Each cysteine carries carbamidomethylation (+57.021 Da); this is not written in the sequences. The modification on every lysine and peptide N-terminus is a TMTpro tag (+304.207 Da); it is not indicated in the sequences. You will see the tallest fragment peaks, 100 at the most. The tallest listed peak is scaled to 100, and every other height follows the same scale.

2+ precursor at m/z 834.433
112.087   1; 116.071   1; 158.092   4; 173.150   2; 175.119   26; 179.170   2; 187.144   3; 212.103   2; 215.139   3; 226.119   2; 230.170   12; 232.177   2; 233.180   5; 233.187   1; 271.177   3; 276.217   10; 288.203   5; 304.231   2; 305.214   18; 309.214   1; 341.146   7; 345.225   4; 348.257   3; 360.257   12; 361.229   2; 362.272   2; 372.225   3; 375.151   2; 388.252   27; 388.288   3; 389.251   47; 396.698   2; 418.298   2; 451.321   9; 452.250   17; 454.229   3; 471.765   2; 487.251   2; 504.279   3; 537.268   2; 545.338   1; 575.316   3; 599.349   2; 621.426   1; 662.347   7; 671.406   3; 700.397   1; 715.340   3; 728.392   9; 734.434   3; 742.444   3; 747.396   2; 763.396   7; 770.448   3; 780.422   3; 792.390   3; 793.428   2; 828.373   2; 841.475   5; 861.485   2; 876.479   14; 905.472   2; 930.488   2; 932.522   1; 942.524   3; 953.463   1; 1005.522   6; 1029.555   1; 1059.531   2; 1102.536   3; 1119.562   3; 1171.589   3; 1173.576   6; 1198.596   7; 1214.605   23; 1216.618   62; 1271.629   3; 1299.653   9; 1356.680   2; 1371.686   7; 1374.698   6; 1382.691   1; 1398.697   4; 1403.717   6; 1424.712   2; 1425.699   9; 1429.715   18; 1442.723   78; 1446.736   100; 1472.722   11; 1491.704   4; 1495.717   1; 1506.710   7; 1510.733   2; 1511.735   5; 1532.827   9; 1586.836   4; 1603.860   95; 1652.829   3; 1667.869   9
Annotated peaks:
ion	m/z
y1	175.119
y2	288.203
y3	389.251
y4	504.279
y5	575.316
y6	662.347
y7	763.396
y8	876.479
y9	1005.522
y10	1119.562
y11	1216.618
b1	452.250
b4	792.390
b5	905.472
y1-NH3	158.092
y2-NH3	271.177
y3-NH3	372.225
y4-NH3	487.251
y10-NH3	1102.536
b3-CH4SO	599.349
b4-CH4SO	728.392
b5-CH4SO	841.475
b6-CH4SO	942.524
b7-CH4SO	1029.555
prec	1667.869
int PNE	341.146
int TSAD	375.151
int PNEI	454.229
R-NH3 immonium	112.087
whole tag	305.214
Top candidate: M[Oxidation]PNEITSADTIR
Certainty: 99%
Molecular formula: C63[13C]7H119N17[15N]2O25S
Intensity explained: 33%
Backbone bonds with an ion: 11 of 11
Source protein: Sickle tail protein homolog (KIAA1217, Q5T5P2)
Protein positions: 200-211
Taxon: Homo sapiens
Measured neutral mass: 1666.851 Da
Residues whose order the peaks leave open: none

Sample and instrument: Derived from Homo sapiens. Peptides were generated by digestion with trypsin. Data acquired on Q Exactive HF-X. Peaks come from MaxQuant's processed lists, in which most multiply charged fragments are given as 1+.